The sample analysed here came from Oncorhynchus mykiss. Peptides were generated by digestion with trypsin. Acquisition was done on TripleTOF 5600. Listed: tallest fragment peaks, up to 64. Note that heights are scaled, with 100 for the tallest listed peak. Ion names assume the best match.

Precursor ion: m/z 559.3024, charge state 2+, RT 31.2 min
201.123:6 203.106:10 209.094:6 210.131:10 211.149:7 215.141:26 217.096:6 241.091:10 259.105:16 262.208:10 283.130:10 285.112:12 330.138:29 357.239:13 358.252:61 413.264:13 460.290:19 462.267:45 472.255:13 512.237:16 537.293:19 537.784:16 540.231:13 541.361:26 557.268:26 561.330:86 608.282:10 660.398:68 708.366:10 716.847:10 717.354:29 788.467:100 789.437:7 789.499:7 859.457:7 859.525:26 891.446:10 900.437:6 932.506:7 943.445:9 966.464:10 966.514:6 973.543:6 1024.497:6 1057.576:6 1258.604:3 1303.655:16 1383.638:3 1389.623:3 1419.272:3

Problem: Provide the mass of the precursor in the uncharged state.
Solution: The m/z less the proton mass (1.00728), all multiplied by 2, is 1116.590 Da.

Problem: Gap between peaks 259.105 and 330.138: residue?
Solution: The gap equals 71.033 and corresponds to alanine (A), which has a residue mass of 71.037.

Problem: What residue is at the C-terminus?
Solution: R (arginine).

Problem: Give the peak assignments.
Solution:
788.467  y7
561.330  y5
660.398  y6
462.267  y4
330.138  b4
557.268  b6
259.105  b3
540.231  b6-NH3
241.091  b3-H2O
201.123  int SL
973.543  y9

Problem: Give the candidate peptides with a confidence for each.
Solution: SGNAQVVSLSR - 0.99

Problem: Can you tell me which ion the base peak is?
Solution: The m/z 788.467 peak is y7, meaning the last 7 residues (QVVSLSR), charge 1+.

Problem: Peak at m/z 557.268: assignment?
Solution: Assignment for m/z 557.268: b6, i.e. the first 6 residues (SGNAQV), charge 1+.

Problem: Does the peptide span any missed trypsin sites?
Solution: There are none.

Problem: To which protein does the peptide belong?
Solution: Metalloendopeptidase (LOC110499430, A0A8C7PQZ8), residues 136 to 146; the same sequence is also encoded elsewhere (other genes: 1).